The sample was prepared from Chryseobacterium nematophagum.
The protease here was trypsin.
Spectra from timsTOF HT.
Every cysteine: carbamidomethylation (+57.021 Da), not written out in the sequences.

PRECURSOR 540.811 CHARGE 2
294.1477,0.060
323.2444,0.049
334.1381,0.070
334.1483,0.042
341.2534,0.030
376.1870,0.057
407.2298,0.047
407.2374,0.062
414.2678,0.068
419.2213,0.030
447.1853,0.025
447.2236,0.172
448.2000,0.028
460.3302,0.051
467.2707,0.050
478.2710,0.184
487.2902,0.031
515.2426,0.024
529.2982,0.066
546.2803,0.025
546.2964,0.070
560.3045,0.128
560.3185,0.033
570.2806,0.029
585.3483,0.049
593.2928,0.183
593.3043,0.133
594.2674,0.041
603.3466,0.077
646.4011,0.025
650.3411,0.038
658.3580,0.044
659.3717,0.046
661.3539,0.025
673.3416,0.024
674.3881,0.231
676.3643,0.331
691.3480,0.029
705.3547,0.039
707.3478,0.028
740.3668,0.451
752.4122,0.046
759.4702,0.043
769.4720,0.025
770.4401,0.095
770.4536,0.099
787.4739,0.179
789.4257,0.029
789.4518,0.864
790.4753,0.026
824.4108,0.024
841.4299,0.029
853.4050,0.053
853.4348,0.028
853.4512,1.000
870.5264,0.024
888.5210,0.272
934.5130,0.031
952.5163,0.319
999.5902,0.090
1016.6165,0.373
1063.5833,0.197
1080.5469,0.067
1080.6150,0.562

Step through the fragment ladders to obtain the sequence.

In neutral form, the 2+ precursor at m/z 540.811 has a mass of 1079.607 Da.

The y-ion series, read from the C-terminus, with a start of 19.018 (water plus a proton):
y2 294.1477: +275.1299 = tentatively F + Q, or K + M(+15.99), order unknown
y3 407.2298: +113.0821 = L/I
y4 478.2710: +71.0412 = A
y5 593.2928: +115.0218 = D
y6 740.3668: +147.0740 = F
y7 853.4512: +113.0844 = L/I
y8 952.5163: +99.0651 = V
Interval from the last y ion to the full peptide (MH+): 128.10 = K

b series | from N-terminus | start H+ (1.007):
b 341.2534: +340.2461 = unidentified residues
b 603.3466: +262.0932 = tentatively D + F, or M + M, order unknown
b 674.3881: +71.0415 = A
b 787.4739: +113.0858 = L/I
b 934.5130: +147.0391 = M(+15.99)
From the end of the b ladder to the whole peptide (MH+, less water): 128.09 = K

Match = KVIFDALM[+15.9949]K, mass (calc.) = 1079.605 Da. The masses do not tell L from I, so that choice is not read from the ladders.

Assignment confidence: 99%
Fragment annotation:
y7 853.4512
y7-CH4SO 789.4518
p 1080.6150
y6 740.3668
y6-CH4SO 676.3643
y8 952.5163
y8-CH4SO 888.5210
b6 674.3881
y4 478.2710
y5 593.2928
b7 787.4739
internal IFDA 447.2236
b7-NH3 770.4401
b5 603.3466
internal FDA 334.1381
y4-CH4SO 414.2678
y5-CH4SO 529.2982
y2 294.1477
internal IFD 376.1870
b3-H2O 323.2444
b5-H2O 585.3483
y3 407.2298
b8 934.5130
b3 341.2534
b7-H2O 769.4720